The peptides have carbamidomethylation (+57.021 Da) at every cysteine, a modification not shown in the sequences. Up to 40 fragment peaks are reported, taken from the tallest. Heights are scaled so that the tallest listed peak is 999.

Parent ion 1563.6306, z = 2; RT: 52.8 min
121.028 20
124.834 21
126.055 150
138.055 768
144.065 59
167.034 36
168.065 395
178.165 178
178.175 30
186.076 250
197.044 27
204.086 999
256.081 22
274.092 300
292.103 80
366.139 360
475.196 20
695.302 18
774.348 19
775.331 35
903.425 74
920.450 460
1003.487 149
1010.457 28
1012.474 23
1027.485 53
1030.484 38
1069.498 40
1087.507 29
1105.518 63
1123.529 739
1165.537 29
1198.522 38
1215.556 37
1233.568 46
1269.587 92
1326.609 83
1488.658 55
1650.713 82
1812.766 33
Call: none found

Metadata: Experimental condition: organism: Mus musculus; material: brain; treatment: untreated; extract: C18 desalting, MAX then HILIC glycopeptide enrichment. The protease used was trypsin. Acquisition: HCD on Orbitrap Fusion Lumos.